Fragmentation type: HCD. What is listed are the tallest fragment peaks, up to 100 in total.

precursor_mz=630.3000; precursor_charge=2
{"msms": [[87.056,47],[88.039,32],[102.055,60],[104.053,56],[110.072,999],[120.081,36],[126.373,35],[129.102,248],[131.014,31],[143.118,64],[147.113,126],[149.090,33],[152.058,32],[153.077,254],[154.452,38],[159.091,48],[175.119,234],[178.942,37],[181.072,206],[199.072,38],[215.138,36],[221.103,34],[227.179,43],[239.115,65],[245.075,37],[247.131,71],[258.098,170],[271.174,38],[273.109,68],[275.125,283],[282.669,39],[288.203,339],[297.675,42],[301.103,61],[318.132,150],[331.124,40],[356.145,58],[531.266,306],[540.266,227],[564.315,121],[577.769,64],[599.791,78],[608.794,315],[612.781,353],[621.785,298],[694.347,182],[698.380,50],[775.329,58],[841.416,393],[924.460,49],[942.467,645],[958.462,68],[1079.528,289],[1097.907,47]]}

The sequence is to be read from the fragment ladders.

The precursor, m/z 630.3000 with charge state 2+, has neutral mass 1258.585 Da.

y series read C-terminus first; origin at water plus a proton (19.018):
y1 175.119: +156.101 = R
y2 288.203: +113.084 = L/I
y ion 694.347: +406.144 = a gap that this step does not resolve
y ion 841.416: +147.069 = F
y ion 942.467: +101.051 = T
y ion 1079.528: +137.061 = H
From the last y ion up to MH+: 180.06 = H with the terminal +43.01

b series, reading in from the N-terminus, initial value a proton (1.007):
b1 181.072: +180.065 = H with the terminal +43.01
b2 318.132: +137.060 = H

From these steps alone: [Carbamyl]-HHTF[406.144]LR. Read L as L or I.

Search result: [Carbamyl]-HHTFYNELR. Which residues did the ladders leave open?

Gap 406.144 -> YNE (406.149)
Peptide mass: 1258.584 Da (calculated).

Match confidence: 99%
Matched peaks: 110.072 [imm H], 942.467 [y(7)+], 841.416 [y(6)+], 288.203 [y(2)+], 531.266 [y(8)-H2O++], 621.785 [parent-NH3++], 1079.528 [y(8)+], 153.077 [a(1)+], 175.119 [y(1)+], 540.266 [y(8)++], 181.072 [b(1)+], 694.347 [y(5)+], 318.132 [b(2)+], 239.115 [internal HT], 102.055 [imm E], 924.460 [y(7)-H2O+], 87.056 [imm N], 271.174 [y(2)-NH3+], 120.081 [imm F], 221.103 [internal HT-H2O]